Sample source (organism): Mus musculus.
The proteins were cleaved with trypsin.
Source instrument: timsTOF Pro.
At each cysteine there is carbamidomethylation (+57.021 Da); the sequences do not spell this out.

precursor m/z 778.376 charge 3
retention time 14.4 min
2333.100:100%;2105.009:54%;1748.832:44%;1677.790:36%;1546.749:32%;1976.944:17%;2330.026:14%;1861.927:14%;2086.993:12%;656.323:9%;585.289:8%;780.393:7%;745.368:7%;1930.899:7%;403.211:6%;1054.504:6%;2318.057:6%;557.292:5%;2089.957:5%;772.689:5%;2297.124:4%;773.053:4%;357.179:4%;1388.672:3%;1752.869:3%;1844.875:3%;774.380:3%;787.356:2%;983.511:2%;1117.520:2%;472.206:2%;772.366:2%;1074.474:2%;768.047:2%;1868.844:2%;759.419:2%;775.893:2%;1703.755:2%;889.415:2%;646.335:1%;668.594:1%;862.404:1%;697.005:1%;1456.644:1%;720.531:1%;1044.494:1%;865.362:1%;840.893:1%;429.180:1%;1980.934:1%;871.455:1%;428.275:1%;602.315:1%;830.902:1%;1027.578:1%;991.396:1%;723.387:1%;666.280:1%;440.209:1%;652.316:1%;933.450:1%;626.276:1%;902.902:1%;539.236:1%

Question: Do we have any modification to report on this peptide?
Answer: No, nothing to report.

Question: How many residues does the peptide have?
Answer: Its length is 21 residues.

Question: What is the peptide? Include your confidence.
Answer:
1) VEQDLAMGTDAEGEKIKDPMR [99%]

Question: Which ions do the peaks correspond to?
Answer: 357.179: b_3, 403.211: y_3, 472.206: b_4, 557.292: a_5, 585.289: b_5, 646.335: y_5, 656.323: b_6, 745.368: y_13++, 759.419: y_6, 772.366: prec-H2O+++, 772.689: prec-NH3+++, 787.356: b_7, 1044.494: y_19-NH3++, 1117.520: y_20++, 1388.672: y_12, 1546.749: y_14, 1677.790: y_15, 1748.832: y_16, 1844.875: y_17-NH3, 1861.927: y_17, 1930.899: b_18, 1976.944: y_18, 2086.993: y_19-H2O, 2105.009: y_19, 2333.100: prec

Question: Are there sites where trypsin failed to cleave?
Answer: Missed cleavages: 2; C-terminal to K15 and K17.

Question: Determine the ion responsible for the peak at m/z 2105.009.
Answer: The peak at m/z 2105.009 is y_19: the last 19 residues (QDLAMGTDAEGEKIKDPMR), charge 1+.